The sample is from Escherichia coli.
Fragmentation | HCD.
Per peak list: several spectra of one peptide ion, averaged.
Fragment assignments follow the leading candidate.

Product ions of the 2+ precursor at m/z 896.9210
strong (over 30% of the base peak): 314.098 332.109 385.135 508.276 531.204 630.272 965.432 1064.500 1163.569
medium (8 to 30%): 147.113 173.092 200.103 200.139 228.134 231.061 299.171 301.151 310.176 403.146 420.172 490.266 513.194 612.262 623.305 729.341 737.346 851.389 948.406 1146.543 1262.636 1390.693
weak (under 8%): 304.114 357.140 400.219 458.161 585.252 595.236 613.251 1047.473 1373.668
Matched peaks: 147.113 -> y1, 310.176 -> y2, 508.276 -> y4, 623.305 -> y5, 737.346 -> y6, 851.389 -> y7, 965.432 -> y8, 1064.500 -> y9, 1163.569 -> y10, 1262.636 -> y11, 1390.693 -> y12, 231.061 -> b2, 332.109 -> b3, 403.146 -> b4, 531.204 -> b5, 630.272 -> b6, 729.341 -> b7, 490.266 -> y4-H2O, 948.406 -> y8-NH3, 1047.473 -> y9-NH3, 1146.543 -> y10-NH3, 1373.668 -> y12-NH3, 314.098 -> b3-H2O, 385.135 -> b4-H2O, 513.194 -> b5-H2O, 612.262 -> b6-H2O, 613.251 -> b6-NH3, 304.114 -> a3, 173.092 -> int. TA, 200.103 -> int. AQ, 200.139 -> int. QV-CO, 228.134 -> int. QV, 299.171 -> int. AQV, 301.151 -> int. TAQ, 400.219 -> int. TAQV, 458.161 -> int. NNND
Possible peptides:
#1 DDTAQVVVNNNDPTYK - very high
Modified residues: none | Chemical formula: C75H117N21O30 | Matched intensity: 97% | Cleavages seen: 13 of 15 | Order not shown by the fragments: P13-T14